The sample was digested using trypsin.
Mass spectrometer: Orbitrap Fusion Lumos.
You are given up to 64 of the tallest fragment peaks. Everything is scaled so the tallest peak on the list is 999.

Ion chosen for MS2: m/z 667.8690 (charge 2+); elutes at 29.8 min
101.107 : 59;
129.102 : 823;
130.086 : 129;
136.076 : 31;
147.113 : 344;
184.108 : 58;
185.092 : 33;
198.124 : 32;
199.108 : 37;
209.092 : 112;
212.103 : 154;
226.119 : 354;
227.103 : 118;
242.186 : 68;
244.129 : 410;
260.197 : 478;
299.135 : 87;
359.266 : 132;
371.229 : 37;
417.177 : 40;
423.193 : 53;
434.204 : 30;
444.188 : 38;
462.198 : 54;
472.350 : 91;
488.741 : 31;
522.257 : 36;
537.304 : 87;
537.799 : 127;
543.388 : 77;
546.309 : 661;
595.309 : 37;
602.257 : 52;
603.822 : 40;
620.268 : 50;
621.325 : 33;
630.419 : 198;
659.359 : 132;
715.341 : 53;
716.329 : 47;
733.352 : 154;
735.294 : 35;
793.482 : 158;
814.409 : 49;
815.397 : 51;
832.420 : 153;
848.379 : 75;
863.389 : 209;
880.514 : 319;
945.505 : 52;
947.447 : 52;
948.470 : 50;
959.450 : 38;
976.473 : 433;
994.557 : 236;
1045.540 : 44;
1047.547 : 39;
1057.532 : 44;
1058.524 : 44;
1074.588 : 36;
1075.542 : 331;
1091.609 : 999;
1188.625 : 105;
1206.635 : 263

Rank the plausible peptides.
KDPNSYSALVLK (prob. 0.99)

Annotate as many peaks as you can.
1091.609 is y10, 129.102 is y1-H2O, 546.309 is y10++, 260.197 is y2, 976.473 is b9, 244.129 is b2, 226.119 is b2-H2O, 147.113 is y1, 1075.542 is b10, 880.514 is y8, 1206.635 is y11, 994.557 is y9, 863.389 is b8, 630.419 is y6, 793.482 is y7, 212.103 is int PN, 659.359 is parent-NH3++, 359.266 is y3, 130.086 is y1-NH3, 537.799 is y10-NH3++, 227.103 is b2-NH3, 1188.625 is b11, 472.350 is y4, 299.135 is int PNS, 537.304 is y10-H2O++, 543.388 is y5, 242.186 is y2-H2O, 101.107 is a1, 184.108 is int PN-CO, 462.198 is int PNSY, 423.193 is b8-H2O++, 620.268 is int PNSYSA, 1058.524 is b10-NH3, 1057.532 is b10-H2O, 603.822 is y11++, 1047.547 is a10, 959.450 is b9-NH3, 371.229 is int SALV, 595.309 is y11-NH3++, 1074.588 is y10-NH3, 136.076 is Imm-Y, 488.741 is b9++